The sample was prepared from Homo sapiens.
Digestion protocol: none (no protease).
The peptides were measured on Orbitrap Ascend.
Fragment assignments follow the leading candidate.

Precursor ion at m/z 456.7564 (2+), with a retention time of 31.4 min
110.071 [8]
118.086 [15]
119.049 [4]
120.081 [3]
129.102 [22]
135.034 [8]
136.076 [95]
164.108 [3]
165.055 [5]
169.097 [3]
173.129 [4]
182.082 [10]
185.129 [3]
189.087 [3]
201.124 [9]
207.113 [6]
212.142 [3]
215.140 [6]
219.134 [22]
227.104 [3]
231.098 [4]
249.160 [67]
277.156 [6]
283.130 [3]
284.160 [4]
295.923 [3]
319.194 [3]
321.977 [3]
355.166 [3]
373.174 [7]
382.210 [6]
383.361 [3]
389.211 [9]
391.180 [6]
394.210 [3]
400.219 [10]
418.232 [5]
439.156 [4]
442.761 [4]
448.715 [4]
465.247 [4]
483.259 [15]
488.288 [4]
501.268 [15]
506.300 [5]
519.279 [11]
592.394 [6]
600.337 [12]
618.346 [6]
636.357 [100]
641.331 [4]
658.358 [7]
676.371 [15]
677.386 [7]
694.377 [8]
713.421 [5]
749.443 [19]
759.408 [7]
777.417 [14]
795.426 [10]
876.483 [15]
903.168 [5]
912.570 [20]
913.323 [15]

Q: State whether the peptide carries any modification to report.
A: None.

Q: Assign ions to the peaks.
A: 118.086 (y1); 219.134 (y2); 636.357 (y6); 749.443 (y7); 277.156 (b2); 506.300 (b4); 694.377 (b6); 795.426 (b7); 201.124 (y2-H2O); 618.346 (y6-H2O); 488.288 (b4-H2O); 676.371 (b6-H2O); 777.417 (b7-H2O); 249.160 (a2); 189.087 (internal TS); 391.180 (internal TSTT); 418.232 (internal KTST); 136.076 (imm. Y)

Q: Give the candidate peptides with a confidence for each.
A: YIKTSTTV, high, 99%